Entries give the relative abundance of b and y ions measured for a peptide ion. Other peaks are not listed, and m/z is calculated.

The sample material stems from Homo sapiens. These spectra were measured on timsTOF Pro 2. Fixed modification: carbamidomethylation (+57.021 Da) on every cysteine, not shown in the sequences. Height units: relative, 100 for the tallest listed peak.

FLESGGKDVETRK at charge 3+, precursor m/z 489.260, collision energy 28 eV
404.262 (46) "y3"
495.272 (100) "y9++"
533.304 (28) "y4"
538.788 (65) "y10++"
603.310 (42) "y11++"
659.852 (69) "y12++"
747.400 (37) "y6"
875.495 (58) "y7"
932.516 (50) "y8"
989.537 (37) "y9"

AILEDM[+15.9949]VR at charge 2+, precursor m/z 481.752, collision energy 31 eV
274.187 (100) "y2"
421.223 (51) "y3"
536.250 (62) "y4"
665.292 (97) "y5"
778.376 (63) "y6"
788.386 (46) "b7"

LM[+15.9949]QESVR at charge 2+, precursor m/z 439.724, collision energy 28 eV
274.187 (49) "y2"
361.219 (58) "y3"
490.262 (93) "y4"
618.321 (73) "y5"
765.356 (100) "y6"

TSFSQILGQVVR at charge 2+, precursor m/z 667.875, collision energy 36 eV
336.155 (18) "b3"
373.256 (40) "y3"
423.187 (33) "b4"
501.314 (42) "y4"
551.246 (63) "b5"
558.336 (95) "y5"
664.330 (32) "b6"
671.420 (100) "y6"
777.414 (6) "b7"
784.504 (65) "y7"
834.436 (33) "b8"
912.562 (47) "y8"
962.494 (23) "b9"
999.595 (57) "y9"
1061.563 (32) "b10"
1146.663 (15) "y10"
1160.631 (23) "b11"

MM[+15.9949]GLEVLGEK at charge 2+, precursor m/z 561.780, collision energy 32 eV
279.083 (64) "b2"
333.177 (83) "y3"
336.105 (87) "b3"
446.261 (36) "y4"
545.329 (75) "y5"
578.231 (59) "b5"
674.372 (62) "y6"
677.300 (29) "b6"
787.456 (56) "y7"
790.384 (90) "b7"
844.477 (100) "y8"
991.513 (38) "y9"

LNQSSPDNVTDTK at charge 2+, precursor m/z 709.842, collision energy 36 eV
228.134 (65) "b2"
248.160 (96) "y2"
363.187 (39) "y3"
443.225 (50) "b4"
464.235 (41) "y4"
530.257 (85) "b5"
563.304 (44) "y5"
677.346 (35) "y6"
792.373 (17) "y7"
889.426 (100) "y8"
955.448 (28) "b9"
976.458 (24) "y9"
1063.490 (60) "y10"
1171.523 (24) "b11"
1191.549 (35) "y11"
1305.592 (42) "y12"

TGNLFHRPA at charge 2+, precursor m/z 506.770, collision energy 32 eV
273.119 (75) "b3"
343.209 (72) "y3"
386.203 (79) "b4"
480.268 (100) "y4"
627.336 (60) "y5"
670.331 (83) "b6"
740.420 (75) "y6"
826.432 (60) "b7"
854.463 (79) "y7"
911.485 (21) "y8"

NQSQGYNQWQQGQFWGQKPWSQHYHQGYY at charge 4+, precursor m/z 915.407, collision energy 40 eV
243.109 (86) "b2"
330.141 (21) "b3"
458.199 (40) "b4"
515.221 (93) "b5"
667.283 (31) "y5"
678.284 (53) "b6"
684.791 (71) "y10++"
733.318 (88) "y11++"
792.327 (32) "b7"
797.365 (52) "y12++"
830.347 (49) "y6"
861.395 (64) "y13++"
889.905 (100) "y14++"
920.386 (41) "b8"
967.406 (31) "y7"
982.945 (45) "y15++"
1056.479 (32) "y16++"
1095.464 (9) "y8"
1106.465 (28) "b9"
1120.508 (30) "y17++"
1149.019 (62) "y18++"
1213.048 (62) "y19++"
1234.524 (6) "b10"
1277.078 (71) "y20++"
1362.582 (31) "b11"
1370.117 (55) "y21++"
1434.147 (47) "y22++"
1465.628 (17) "y11"

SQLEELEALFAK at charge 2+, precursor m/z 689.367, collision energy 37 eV
216.098 (56) "b2"
329.182 (58) "b3"
458.225 (28) "b4"
478.302 (26) "y4"
549.340 (32) "y5"
587.267 (100) "b5"
678.382 (43) "y6"
791.466 (44) "y7"
900.431 (47) "b8"
920.509 (73) "y8"
1049.551 (29) "y9"
1162.635 (37) "y10"

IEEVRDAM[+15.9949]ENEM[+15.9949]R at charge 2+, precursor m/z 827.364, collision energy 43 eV
322.154 (92) "y2"
372.177 (71) "b3"
451.197 (54) "y3"
627.346 (9) "b5"
912.355 (100) "y7"
1089.488 (90) "b9"

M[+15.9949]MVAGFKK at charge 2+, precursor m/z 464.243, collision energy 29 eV
275.208 (55) "y2"
279.083 (53) "b2"
378.152 (100) "b3"
422.276 (12) "y3"
479.298 (40) "y4"
506.210 (44) "b5"
550.335 (24) "y5"
649.403 (94) "y6"
653.279 (6) "b6"
780.444 (40) "y7"
781.374 (30) "b7"

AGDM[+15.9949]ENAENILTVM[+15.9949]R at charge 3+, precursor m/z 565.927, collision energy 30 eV
318.181 (84) "y5++"
322.154 (36) "y2"
391.128 (71) "b4"
421.223 (67) "y3"
520.171 (62) "b5"
522.270 (82) "y4"
634.214 (34) "b6"
635.354 (100) "y5"
653.327 (75) "y11++"
705.251 (59) "b7"
726.845 (77) "y12++"
748.439 (46) "y6"
834.293 (98) "b8"
862.482 (68) "y7"
948.336 (28) "b9"
1061.420 (48) "b10"

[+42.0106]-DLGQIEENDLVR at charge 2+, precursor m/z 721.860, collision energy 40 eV
456.209 (69) "b4"
569.293 (100) "b5"
616.341 (94) "y5"
698.336 (80) "b6"
745.384 (86) "y6"
827.378 (97) "b7"
874.427 (100) "y7"
941.421 (61) "b8"
987.511 (87) "y8"